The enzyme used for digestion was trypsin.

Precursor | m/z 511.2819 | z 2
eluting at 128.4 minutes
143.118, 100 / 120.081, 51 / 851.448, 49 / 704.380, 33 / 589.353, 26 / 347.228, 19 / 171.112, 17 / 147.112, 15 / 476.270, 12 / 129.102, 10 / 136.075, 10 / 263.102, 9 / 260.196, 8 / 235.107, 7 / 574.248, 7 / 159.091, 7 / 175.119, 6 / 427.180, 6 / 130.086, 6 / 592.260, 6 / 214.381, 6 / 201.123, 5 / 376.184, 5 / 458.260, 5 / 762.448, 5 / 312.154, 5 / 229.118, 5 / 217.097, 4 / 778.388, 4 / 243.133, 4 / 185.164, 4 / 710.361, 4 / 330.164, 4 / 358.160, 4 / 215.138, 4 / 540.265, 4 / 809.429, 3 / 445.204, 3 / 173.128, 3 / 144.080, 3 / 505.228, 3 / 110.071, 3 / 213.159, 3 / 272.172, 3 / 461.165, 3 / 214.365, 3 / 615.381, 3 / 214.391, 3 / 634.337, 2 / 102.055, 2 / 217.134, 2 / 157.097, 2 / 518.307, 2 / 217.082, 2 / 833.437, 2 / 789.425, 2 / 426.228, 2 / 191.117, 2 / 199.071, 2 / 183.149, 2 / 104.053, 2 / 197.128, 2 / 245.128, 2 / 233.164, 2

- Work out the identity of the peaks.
  m/z 102.055: immonium E
m/z 120.081: immonium F
m/z 129.102: y1-H2O
m/z 130.086: y1-NH3
m/z 143.118: a2
m/z 147.112: y1
m/z 171.112: b2
m/z 173.128: internal SI-CO
m/z 199.071: internal ES-H2O
m/z 201.123: internal SI
m/z 215.138: internal IE-CO
m/z 217.082: internal ES
m/z 229.118: internal DI
m/z 235.107: internal FD-CO
m/z 243.133: internal IE
m/z 260.196: y2
m/z 263.102: internal FD
m/z 312.154: internal IES-H2O
m/z 330.164: internal IES
m/z 347.228: y3
m/z 358.160: internal DIE
m/z 376.184: internal IFD
m/z 426.228: y7^2
m/z 458.260: y4-H2O
m/z 476.270: y4
m/z 505.228: internal FDIE
m/z 589.353: y5
m/z 704.380: y6
m/z 833.437: y7-H2O
m/z 851.448: y7

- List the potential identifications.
  GIFDIESIK [high]

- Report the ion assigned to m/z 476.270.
  The ion observed at m/z 476.270 is y4. It represents the last 4 residues (ESIK), charge 1+.

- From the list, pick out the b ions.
  b2.